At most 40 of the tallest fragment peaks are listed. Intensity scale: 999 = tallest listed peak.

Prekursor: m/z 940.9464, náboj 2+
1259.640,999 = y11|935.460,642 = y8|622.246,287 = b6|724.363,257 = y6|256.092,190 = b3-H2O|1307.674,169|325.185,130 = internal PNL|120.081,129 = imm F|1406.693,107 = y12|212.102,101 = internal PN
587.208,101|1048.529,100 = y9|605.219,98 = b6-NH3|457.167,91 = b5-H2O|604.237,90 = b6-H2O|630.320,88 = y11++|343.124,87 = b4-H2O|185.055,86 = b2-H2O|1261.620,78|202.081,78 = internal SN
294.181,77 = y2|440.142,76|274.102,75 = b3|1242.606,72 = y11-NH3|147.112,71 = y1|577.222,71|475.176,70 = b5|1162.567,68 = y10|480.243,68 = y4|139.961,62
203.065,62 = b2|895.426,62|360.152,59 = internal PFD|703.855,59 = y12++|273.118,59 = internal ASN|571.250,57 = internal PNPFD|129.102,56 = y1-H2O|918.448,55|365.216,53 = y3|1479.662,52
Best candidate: DSASNFPNLPNPFDAFK 0.99
Elemental formula: C86H121N21O27
Calculated monoisotopic mass: 1879.8741 Da
Error: +2.2 ppm
Bonds covered: 12 of 16
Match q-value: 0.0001
Protein's organism: Marchantia polymorpha
Neutral mass: 1879.878 Da

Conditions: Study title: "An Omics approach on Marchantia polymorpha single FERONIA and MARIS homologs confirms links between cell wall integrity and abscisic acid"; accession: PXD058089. Sample species: Marchantia polymorpha. Proteins were digested with trypsin. MS instrument: Q Exactive Plus | fragmentation: HCD.